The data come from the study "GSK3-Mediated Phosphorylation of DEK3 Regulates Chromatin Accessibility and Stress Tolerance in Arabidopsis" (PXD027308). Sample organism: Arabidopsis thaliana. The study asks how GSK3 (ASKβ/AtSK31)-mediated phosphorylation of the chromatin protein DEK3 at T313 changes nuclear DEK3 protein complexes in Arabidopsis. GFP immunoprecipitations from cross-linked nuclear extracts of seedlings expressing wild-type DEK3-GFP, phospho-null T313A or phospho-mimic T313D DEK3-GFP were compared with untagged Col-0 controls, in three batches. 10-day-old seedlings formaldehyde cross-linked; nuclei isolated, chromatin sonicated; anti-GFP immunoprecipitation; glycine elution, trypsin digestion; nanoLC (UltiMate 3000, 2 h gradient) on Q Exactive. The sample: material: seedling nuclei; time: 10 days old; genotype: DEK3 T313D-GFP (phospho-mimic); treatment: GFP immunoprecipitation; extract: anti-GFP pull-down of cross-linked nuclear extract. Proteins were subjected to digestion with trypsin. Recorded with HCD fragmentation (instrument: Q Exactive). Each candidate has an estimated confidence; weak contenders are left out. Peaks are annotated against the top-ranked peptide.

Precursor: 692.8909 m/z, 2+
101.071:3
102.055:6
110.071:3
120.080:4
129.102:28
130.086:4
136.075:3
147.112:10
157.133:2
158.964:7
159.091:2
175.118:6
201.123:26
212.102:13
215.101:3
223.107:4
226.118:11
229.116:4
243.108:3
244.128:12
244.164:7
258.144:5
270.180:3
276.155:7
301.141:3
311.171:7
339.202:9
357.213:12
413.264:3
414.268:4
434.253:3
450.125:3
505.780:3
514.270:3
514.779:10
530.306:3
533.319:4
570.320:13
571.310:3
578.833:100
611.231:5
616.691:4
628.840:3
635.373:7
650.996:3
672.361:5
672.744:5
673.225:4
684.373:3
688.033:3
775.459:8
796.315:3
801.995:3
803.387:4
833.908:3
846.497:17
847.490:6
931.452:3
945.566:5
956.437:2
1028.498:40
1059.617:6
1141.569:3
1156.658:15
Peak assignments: 147.112 y_1, 434.253 y_3, 533.319 y_4, 775.459 y_6, 846.497 y_7, 945.566 y_8, 1059.617 y_9, 530.306 y_9^2, 1156.658 y_10, 578.833 y_10^2, 635.373 y_11^2, 229.116 b_2, 129.102 y_1-H2O, 130.086 y_1-NH3, 570.320 y_10-NH3^2, 201.123 a_2, 684.373 prec-NH3^2, 212.102 PN internal, 311.171 PNV internal
Suggested sequence: DIPNVANKVMRK (99%)
Modified residues: none | Chemical formula: C59H105N19O17S | Mass error: +1.1 ppm | Explained intensity: 53% | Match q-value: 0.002